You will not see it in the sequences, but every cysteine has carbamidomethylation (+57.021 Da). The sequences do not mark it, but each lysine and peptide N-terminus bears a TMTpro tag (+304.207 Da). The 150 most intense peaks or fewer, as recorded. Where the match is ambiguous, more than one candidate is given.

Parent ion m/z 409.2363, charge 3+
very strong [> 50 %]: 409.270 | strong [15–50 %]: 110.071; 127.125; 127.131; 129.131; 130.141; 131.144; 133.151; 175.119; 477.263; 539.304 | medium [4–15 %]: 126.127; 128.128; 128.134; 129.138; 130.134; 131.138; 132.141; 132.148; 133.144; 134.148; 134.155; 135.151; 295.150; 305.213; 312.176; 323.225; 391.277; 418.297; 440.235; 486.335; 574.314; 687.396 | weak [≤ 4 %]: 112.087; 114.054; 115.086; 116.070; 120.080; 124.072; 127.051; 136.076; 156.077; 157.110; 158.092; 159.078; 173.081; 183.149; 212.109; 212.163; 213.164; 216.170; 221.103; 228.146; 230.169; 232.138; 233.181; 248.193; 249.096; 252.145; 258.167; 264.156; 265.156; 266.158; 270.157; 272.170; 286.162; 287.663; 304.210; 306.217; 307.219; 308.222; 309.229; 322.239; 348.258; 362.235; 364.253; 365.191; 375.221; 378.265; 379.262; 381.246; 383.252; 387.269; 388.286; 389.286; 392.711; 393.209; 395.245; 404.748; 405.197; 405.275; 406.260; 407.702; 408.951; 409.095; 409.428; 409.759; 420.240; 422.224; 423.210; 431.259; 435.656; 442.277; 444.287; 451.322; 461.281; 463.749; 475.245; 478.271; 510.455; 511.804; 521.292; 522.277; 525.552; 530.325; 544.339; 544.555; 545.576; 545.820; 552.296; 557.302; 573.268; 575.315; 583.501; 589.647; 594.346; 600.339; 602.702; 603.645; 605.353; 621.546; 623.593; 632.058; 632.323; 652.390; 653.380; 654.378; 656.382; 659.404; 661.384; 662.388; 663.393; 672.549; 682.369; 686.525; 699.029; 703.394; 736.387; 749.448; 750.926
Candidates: {"GDPIVQHR": "99%"}
Molecular formula: C47[13C]7H89N15[15N]2O15
Calculated mass: 1224.6900 Da
Backbone bonds with an ion: 7 of 7
From protein: Signal transducer and activator of transcription 3 (STAT3, P40763)
Protein positions: 295-302
Organism: Homo sapiens
Interpreted peaks: y1 (175.119) | y2 (312.176) | y3 (440.235) | y4 (539.304) | y4^2+ (270.157) | y5 (652.390) | y6 (749.448) | y6^2+ (375.221) | b1 (362.235) | b2 (477.263) | b3 (574.314) | b4 (687.396) | y1-NH3 (158.092) | y2-NH3 (295.150) | y3-H2O (422.224) | y3-NH3 (423.210) | y3-NH3^2+ (212.109) | y4-H2O (521.292) | y4-NH3 (522.277) | a4 (659.404) | internal VQH (365.191) | imm(H) (110.071) | imm(R-NH3) (112.087) | cleaved tag (305.213) | reporter (126.127) | reporter (127.125) | reporter (127.131) | reporter (128.128) | reporter (128.134) | reporter (129.131) | reporter (129.138) | reporter (130.134) | reporter (130.141) | reporter (131.138) | reporter (131.144) | reporter (132.141) | reporter (132.148) | reporter (133.144) | reporter (133.151) | reporter (134.148) | reporter (134.155) | reporter (135.151) | cleaved tag 13C (306.217) | b2 13C (478.271) | b3 13C (575.315)

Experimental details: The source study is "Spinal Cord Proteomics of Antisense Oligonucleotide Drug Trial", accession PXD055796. Sample origin: Homo sapiens. The proteins underwent trypsin digestion. The instrument was Orbitrap Astral, and the fragmentation method was HCD.